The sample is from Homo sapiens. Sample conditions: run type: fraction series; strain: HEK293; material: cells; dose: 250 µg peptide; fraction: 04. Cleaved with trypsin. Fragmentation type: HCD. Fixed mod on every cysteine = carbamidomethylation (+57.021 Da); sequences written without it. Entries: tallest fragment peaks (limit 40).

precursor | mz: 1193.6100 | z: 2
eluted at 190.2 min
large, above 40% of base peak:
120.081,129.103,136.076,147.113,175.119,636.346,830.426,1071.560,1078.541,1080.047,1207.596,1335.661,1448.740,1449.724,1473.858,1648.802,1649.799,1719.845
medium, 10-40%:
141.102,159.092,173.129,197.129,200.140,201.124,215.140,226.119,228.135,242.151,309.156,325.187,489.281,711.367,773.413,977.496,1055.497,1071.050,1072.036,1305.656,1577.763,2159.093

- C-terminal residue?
  It is arginine (R).

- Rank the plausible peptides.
  NLPAGTLAAQ[Deamidated]LQETFGHFGSLGR [0.90] or NLPAGTLAAQLQ[Deamidated]ETFGHFGSLGR [0.05]
The doubt is over which residue is modified.

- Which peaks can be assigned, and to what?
  175.119 -> y1, 489.281 -> y5, 636.346 -> y6, 773.413 -> y7, 830.426 -> y8, 977.496 -> y9, 1078.541 -> y10, 1207.596 -> y11, 1335.661 -> y12, 1448.740 -> y13, 1577.763 -> y14, 1648.802 -> y15, 1719.845 -> y16, 2159.093 -> y21, 1080.047 -> y21^2, 228.135 -> b2, 325.187 -> b3, 1071.050 -> y21-H2O^2, 200.140 -> a2, 173.129 -> int SL-CO, 197.129 -> int TL-H2O, 201.124 -> int SL, 215.140 -> int TL, 226.119 -> int PAG, 242.151 -> int LQ, 120.081 -> imm(F), 1071.560 -> y21-H2O^2 13C, 1649.799 -> y15 13C

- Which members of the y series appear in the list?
  y1, y5, y6, y7, y8, y9, y10, y11, y12, y13, y14, y15, y16 and y21.

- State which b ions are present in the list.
  b2 and b3.

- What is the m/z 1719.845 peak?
  The peak at m/z 1719.845 is y16: the last 16 residues (AAQLQETFGHFGSLGR), charge 1+.

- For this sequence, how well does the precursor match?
  Theory gives m/z 1193.6111; the error is then -0.9 ppm.